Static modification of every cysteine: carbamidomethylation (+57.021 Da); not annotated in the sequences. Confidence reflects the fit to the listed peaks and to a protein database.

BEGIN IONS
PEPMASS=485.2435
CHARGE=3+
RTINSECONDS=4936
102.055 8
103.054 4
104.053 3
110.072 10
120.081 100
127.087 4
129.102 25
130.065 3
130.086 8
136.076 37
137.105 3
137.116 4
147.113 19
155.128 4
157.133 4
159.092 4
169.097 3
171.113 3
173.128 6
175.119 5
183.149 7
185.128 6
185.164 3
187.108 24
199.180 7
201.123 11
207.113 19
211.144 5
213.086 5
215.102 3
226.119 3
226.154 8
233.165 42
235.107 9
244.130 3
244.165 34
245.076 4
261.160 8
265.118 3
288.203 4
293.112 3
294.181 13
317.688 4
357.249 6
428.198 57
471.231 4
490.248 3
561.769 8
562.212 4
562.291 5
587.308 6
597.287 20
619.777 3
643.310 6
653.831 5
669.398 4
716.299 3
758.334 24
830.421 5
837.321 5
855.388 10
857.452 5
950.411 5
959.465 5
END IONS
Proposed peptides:
* FLAYEDKN(deam)DIPK | very high
Modifications: deamidation on N8 | Elemental formula: C67H100N14O22 | Precursor error: -3.4 ppm | Explained intensity: 61% | Cleavages seen: 9 of 11 | Species: Homo sapiens | Order taken from the database: D6-K7, N8-D9
Ion assignments:
m/z 102.055: immonium E
m/z 120.081: immonium F
m/z 129.102: y1-H2O
m/z 130.086: y1-NH3
m/z 136.076: immonium Y
m/z 147.113: y1
m/z 157.133: internal LA-CO
m/z 183.149: internal IP-CO
m/z 185.128: internal LA
m/z 207.113: internal AY-CO
m/z 211.144: internal IP
m/z 226.154: y2-H2O
m/z 233.165: a2
m/z 235.107: internal AY
m/z 244.130: internal DK
m/z 244.165: y2
m/z 245.076: internal ED
m/z 261.160: b2
m/z 265.118: internal YE-CO
m/z 293.112: internal YE
m/z 357.249: y3
m/z 471.231: y8-H2O^2
m/z 561.769: y9^2
m/z 587.308: y5
m/z 597.287: y10^2
m/z 653.831: y11^2
m/z 830.421: y7
m/z 959.465: y8

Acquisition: Organism of origin: Homo sapiens. Fragmentation was carried out by HCD.